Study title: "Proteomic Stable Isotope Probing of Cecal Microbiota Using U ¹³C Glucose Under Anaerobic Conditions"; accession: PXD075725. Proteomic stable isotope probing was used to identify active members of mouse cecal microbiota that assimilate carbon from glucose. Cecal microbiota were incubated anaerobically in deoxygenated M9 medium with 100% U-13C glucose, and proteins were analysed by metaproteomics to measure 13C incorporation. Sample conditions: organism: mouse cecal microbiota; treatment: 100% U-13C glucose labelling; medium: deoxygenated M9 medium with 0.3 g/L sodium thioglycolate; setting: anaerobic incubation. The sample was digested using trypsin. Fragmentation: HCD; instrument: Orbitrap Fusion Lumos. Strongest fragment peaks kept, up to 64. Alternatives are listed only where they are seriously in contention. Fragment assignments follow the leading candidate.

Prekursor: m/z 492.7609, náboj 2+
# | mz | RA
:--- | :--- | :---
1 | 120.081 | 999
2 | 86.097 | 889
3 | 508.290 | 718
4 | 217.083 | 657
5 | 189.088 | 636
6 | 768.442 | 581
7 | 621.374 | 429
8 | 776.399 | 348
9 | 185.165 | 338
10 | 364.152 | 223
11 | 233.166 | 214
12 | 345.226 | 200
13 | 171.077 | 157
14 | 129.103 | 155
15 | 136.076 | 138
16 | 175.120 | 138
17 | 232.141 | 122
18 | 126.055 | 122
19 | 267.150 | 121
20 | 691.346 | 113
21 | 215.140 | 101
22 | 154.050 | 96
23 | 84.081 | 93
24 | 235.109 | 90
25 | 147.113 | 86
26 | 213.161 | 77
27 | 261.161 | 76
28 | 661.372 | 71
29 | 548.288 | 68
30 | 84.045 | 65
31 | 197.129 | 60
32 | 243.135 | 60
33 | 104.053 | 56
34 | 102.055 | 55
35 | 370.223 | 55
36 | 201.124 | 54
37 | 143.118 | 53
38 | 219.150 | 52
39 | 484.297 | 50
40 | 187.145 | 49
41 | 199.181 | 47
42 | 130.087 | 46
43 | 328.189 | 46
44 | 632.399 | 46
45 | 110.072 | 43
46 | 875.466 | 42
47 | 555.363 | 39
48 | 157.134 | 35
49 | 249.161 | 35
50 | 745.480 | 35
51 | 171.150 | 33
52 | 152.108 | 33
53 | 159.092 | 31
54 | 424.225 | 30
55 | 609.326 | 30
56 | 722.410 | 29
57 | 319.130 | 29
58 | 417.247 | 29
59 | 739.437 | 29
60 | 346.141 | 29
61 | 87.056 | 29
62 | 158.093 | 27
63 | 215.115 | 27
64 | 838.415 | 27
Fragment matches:
- y1, 175.120
- y2, 232.141
- y3, 345.226
- y4, 508.290
- y5, 621.374
- y6, 768.442
- b2, 217.083
- b3, 364.152
- y1-NH3, 158.093
- y2-NH3, 215.115
- b3-H2O, 346.141
- a2, 189.088
- internal FL-CO, 233.166
- internal FL, 261.161
- internal FLY, 424.225
- imm(E-H2O), 84.045
- imm(L/I), 86.097
- imm(E), 102.055
- imm(F), 120.081
- imm(Y), 136.076
What it could be:
1) SEFLYLGR, very strong, 99%
Mods: none
Cleavages seen: 6 of 7
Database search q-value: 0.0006
Neutral mass: 983.507 Da
Residues the ladder does not order: S1-E2